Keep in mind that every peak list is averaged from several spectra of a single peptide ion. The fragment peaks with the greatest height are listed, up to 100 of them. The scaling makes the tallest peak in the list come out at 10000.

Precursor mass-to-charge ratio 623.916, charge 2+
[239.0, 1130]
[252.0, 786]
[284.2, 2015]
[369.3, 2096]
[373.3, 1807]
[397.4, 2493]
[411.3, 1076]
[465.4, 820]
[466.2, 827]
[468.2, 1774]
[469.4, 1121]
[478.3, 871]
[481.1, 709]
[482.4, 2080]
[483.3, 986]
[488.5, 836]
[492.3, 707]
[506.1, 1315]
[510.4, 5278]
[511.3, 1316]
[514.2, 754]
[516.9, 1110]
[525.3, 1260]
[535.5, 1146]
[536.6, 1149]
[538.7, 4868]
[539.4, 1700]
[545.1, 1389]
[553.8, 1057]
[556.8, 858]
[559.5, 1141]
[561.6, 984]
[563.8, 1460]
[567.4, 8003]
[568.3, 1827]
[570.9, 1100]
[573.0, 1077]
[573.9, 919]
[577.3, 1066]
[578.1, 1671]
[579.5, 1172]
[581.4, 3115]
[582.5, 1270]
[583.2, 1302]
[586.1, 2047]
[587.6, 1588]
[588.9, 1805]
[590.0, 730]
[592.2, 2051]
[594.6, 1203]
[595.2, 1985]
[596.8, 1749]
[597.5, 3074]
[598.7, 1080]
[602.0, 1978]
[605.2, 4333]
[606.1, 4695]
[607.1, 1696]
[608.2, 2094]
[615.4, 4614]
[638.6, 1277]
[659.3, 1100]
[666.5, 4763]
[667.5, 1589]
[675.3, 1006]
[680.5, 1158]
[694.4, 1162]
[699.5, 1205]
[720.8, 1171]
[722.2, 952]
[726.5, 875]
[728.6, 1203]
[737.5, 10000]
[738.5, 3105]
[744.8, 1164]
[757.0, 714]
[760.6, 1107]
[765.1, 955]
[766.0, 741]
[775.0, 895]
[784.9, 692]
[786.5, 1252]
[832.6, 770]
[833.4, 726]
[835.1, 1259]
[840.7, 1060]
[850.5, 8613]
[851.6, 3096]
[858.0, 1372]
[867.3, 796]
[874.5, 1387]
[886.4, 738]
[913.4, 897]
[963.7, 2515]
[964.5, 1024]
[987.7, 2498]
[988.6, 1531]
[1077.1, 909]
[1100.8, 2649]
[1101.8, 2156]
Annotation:
y3 373.3
y5 567.4
y6 666.5
y7 737.5
y8 850.5
y9 963.7
y10++ 538.7
b3 284.2
b4 397.4
b6 581.4
b7 680.5
b9 874.5
b10 987.7
b11 1100.8
y8-H2O 832.6
a4 or y7++ 369.3
a5 or y9++ 482.4
y4 or b5 510.4
precursor-H2O++ 615.4
y5 13C 568.3
b6 13C 582.5
y6 13C 667.5
y7 13C 738.5
y8 13C 851.6
b10 13C 988.6
b11 13C 1101.8
Assignment: AVLILAVGHILK [0.99]
Modified residues: none
Matched intensity: 47%
Bonds covered: 9 of 11
Protein: Pof6 interactor protein 1 (sip1, O42998)
Residues: 915-926
Residues the ladder does not order: A1-V2, G8-H9

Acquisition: This sample is of Schizosaccharomyces pombe origin. Fragmentation used: CID. Fragment m/z values are accurate only to about 0.5.